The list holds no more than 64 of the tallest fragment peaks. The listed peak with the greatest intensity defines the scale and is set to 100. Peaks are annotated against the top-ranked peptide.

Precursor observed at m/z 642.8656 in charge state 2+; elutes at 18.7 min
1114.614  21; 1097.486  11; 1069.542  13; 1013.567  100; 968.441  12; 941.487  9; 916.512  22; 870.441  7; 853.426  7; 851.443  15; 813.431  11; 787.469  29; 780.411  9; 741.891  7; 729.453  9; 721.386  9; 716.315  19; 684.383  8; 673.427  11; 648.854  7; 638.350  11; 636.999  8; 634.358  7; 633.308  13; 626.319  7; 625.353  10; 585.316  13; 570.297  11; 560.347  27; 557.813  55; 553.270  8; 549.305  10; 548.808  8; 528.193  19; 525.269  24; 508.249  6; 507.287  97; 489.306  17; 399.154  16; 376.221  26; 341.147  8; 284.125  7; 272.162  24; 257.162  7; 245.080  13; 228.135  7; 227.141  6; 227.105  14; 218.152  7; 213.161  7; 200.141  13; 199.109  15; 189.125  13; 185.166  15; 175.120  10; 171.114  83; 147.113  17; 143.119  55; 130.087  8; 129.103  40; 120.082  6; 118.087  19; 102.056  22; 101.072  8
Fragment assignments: 1013.567: y9+, 507.287: y9++, 171.114: b2+, 143.119: a2+, 557.813: y10++, 129.103: y1-H2O+, 787.469: y7+, 560.347: y5+, 376.221: y3+, 525.269: int. PENLA, 272.162: b3+, 916.512: y8+, 102.056: immonium E, 1114.614: y10+, 147.113: y1+, 489.306: y4+, 199.109: int. TP, 227.105: int. PE, 200.141: int. NL-CO, 673.427: y6+, 638.350: int. PENLAI, 549.305: y10-H2O++ M+1, 341.147: int. PEN, 548.808: y10-H2O++, 130.087: y1-NH3+, 101.072: immonium Q, 257.162: y2-H2O+, 228.135: int. NL
Leading candidate: AVTPENLAITQK (99%)
Modifications: none | Elemental formula: C56H97N15O19 | Matched intensity: 68% | Bond coverage: 9 of 11 | From protein: ABC-type sugar transport system, periplasmic component (DEACI_0325, A0A8S0W1Q1)

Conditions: Sample source (organism): Acididesulfobacillus acetoxydans. Conditions of this sample: strain: DSM 29876; material: cells; medium: anoxic basal medium with glycerol and yeast extract; time: mid-exponential phase; treatment: sulfate as electron acceptor (20 mM sulfate). The digest was prepared with trypsin. Instrument and fragmentation method: Orbitrap Exploris 480, HCD.